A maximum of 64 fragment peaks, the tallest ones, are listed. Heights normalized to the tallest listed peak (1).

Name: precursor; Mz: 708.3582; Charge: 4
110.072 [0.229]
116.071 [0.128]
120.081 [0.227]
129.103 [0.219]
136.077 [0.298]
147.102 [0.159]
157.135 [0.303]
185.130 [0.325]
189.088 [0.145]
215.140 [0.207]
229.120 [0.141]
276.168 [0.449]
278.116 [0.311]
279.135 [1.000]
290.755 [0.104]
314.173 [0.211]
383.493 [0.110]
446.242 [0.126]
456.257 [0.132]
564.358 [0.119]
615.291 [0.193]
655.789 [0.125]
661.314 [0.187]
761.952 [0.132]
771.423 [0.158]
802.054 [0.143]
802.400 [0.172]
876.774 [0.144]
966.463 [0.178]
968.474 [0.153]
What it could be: {"LAEIVEMIHTASLLHDDVIDHSDTR": "90%"}
Mods: none
Precursor error: +2.5 ppm
Intensity explained: 31%
Bonds covered: 6 of 24
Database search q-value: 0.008
Protein: Hexaprenyl pyrophosphate synthase, mitochondrial (COQ1, P18900)
Organism: Saccharomyces cerevisiae
Measured neutral mass: 2829.404 Da
Order taken from the database: L1-A2, V5-I8, H9-D20, H21-D23, T24-R25
Peaks accounted for:
110.072 [0.229] immonium H
116.071 [0.128] n/a
120.081 [0.227] n/a
129.103 [0.219] n/a
136.077 [0.298] n/a
147.102 [0.159] n/a
157.135 [0.303] a2
185.130 [0.325] b2
189.088 [0.145] n/a
215.140 [0.207] n/a
229.120 [0.141] n/a
276.168 [0.449] y2
278.116 [0.311] n/a
279.135 [1.000] n/a
290.755 [0.104] n/a
314.173 [0.211] b3
383.493 [0.110] n/a
446.242 [0.126] n/a
456.257 [0.132] n/a
564.358 [0.119] n/a
615.291 [0.193] y5
655.789 [0.125] n/a
661.314 [0.187] n/a
761.952 [0.132] n/a
771.423 [0.158] n/a
802.054 [0.143] y21(3+)
802.400 [0.172] n/a
876.774 [0.144] n/a
966.463 [0.178] y17(2+)
968.474 [0.153] n/a

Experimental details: Sample species: Saccharomyces cerevisiae. Sample conditions: material: mitochondria; genotype: fmp40 deletion; method: Orbitrap Exploris 480, DDA positive mode. The proteins were cleaved with trypsin. Precursors were fragmented using HCD.